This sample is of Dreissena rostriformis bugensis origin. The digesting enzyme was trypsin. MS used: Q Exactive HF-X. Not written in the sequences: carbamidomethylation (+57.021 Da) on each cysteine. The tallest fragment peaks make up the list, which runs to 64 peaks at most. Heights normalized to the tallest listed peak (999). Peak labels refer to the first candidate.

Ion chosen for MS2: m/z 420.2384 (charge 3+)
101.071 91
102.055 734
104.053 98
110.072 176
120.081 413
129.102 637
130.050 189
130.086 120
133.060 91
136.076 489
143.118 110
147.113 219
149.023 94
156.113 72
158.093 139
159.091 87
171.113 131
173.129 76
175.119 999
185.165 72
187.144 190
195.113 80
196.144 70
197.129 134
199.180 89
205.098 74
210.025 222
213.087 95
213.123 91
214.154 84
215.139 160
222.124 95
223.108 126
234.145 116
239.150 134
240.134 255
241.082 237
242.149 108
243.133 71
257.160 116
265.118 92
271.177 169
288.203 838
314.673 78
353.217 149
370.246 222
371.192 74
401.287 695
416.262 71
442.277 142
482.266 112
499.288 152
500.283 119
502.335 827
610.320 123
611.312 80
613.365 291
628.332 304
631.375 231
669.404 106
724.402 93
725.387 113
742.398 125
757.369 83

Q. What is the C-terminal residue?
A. Arginine (R)

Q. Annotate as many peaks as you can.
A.
* 175.12 = y1 +R
* 288.20 = y2 +L
* 401.29 = y3 +L
* 502.34 = y4 +T
* 631.38 = y5 +E
* 257.16 = b2 +KQ
* 370.25 = b3 +L
* 499.29 = b4 +E
* 628.33 = b5 +E
* 757.37 = b6 +E
* 158.09 = y1-NH3
* 271.18 = y2-NH3
* 613.37 = y5-H2O
* 239.15 = b2-H2O
* 240.13 = b2-NH3
* 120.08 = b2-H2O^2
* 353.22 = b3-NH3
* 482.27 = b4-NH3
* 610.32 = b5-H2O
* 187.14 = int TL-CO
* 197.13 = int TL-H2O
* 214.15 = int QL-CO
* 215.14 = int TL
* 242.15 = int QL
* 243.13 = int LE
* 371.19 = int QLE
* 101.07 = Q immonium
* 102.06 = E immonium

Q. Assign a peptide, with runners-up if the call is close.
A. KQLEEETLLR
Probability: 99%
Competing matches: -